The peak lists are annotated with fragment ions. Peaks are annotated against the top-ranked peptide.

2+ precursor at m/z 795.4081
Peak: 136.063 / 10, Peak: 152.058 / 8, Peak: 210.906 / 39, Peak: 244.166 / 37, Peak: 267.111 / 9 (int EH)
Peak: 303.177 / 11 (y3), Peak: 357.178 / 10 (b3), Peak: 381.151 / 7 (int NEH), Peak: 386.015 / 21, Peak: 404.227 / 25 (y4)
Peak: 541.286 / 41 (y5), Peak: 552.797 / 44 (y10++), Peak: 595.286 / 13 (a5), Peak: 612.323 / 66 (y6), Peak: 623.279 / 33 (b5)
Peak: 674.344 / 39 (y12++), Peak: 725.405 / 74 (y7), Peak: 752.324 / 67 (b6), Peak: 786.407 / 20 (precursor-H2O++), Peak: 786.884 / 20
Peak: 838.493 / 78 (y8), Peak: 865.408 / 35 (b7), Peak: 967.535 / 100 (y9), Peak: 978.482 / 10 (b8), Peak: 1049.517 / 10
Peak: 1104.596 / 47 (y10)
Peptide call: LENEHEIIAHTAGR (99%)
Calculated mass: 1588.7958 Da
Mass error: +3.7 ppm
Bond coverage: 10 of 13
Organism: Brucella abortus
Stretches of unproven order: L1-E2, A12-R14

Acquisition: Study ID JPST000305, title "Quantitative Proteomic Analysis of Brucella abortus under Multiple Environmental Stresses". Species sampled: Brucella abortus. Sample conditions: strain: 104-M; material: cells. Proteins were digested with trypsin. The mass spectrometer was Q Exactive.